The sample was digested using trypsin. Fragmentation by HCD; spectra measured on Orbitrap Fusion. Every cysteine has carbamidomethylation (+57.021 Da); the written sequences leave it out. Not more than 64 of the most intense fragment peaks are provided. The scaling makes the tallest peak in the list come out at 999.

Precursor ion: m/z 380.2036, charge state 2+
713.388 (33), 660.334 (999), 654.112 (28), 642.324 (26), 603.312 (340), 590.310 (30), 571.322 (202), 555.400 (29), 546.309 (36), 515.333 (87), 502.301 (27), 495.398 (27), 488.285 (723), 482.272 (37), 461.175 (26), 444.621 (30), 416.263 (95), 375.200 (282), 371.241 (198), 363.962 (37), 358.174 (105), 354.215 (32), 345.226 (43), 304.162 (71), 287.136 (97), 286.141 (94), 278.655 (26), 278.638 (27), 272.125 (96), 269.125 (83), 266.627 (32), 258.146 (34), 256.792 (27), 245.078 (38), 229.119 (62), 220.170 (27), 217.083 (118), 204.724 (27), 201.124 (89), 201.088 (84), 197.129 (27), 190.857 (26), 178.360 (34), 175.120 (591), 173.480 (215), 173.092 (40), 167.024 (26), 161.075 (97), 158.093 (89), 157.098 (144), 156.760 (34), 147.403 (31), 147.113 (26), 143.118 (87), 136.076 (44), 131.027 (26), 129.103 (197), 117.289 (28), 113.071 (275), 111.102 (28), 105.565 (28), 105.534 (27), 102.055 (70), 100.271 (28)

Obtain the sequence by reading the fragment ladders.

Charge 2+ and m/z 380.2036 put the neutral mass of the precursor at 758.393 Da.

y series, C-terminal residue first, counted from water plus a proton (19.018):
y1 175.120: +156.102 = R
y2 304.162: +129.042 = E
y3 375.200: +71.038 = A
y4 488.285: +113.085 = L/I
y5 603.312: +115.027 = D
y6 660.334: +57.022 = G
Interval from the last y ion to the full peptide (MH+): 99.07 = V

b ladder, starting at 1.007 for a proton, read from the N-terminus:
b(n) 157.098: +156.091 = a gap that fits R, or G + V (order open)
b(n) 272.125: +115.027 = D

Sequence matched: VGDLAER (theoretical mass 758.392 Da). Telling L from I takes more than these masses.

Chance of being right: 99%
Peak labels: y1 175.120 | y2 304.162 | y3 375.200 | y4 488.285 | y5 603.312 | y6 660.334 | b2 157.098 | b3 272.125 | y1-NH3 158.093 | y2-NH3 287.136 | y3-NH3 358.174 | y6-H2O 642.324 | a2 129.103 | int(AE-CO) 173.092 | int(AE) 201.088 | int(DL-CO) 201.124 | int(DL) 229.119 | int(GDL) 286.141 | immonium E 102.055